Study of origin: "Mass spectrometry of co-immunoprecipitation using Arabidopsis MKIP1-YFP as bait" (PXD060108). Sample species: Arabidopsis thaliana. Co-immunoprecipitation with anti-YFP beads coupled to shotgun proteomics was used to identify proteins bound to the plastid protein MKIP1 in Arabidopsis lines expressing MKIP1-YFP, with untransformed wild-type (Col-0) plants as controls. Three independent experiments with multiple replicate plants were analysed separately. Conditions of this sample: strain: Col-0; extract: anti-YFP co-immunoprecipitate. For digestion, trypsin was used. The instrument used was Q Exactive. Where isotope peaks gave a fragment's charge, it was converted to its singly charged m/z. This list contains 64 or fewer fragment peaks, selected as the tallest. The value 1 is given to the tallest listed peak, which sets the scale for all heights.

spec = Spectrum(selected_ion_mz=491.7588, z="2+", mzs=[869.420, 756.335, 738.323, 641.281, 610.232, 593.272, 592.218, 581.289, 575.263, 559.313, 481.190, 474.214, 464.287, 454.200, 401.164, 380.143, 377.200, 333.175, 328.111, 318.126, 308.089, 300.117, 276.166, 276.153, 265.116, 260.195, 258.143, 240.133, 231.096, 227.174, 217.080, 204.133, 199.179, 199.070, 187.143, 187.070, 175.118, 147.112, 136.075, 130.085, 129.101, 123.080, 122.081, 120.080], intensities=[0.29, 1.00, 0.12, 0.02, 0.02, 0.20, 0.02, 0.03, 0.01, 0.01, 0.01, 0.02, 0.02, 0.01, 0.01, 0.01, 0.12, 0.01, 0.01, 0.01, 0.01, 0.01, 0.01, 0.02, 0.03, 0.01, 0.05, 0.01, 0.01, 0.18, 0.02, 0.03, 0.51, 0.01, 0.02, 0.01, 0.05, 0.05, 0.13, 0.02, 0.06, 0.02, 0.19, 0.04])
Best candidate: ILYTDTEK
Certainty: about even, 50%
Lower-ranked matches: IIYTDTEK (about even, 50%)
Leucine and isoleucine cannot be told apart here.
Measured neutral mass: 981.503 Da
Peak assignments, taking the likeliest candidate: y1-H2O at 129.10, y1-NH3 at 130.09, imm. Y at 136.08, y1 at 147.11, int TD-H2O at 199.07, a2 at 199.18, int TD at 217.08, b2 at 227.17, int TE at 231.10, y2-H2O at 258.14, int YT at 265.12, y2 at 276.15, int TDT-H2O at 300.12, int TDT at 318.13, y3 at 377.20, int YTD at 380.14, y4-H2O at 474.21, int YTDT at 481.19, y5-H2O at 575.26, y5 at 593.27, y6-H2O at 738.32, y6 at 756.34, y7 at 869.42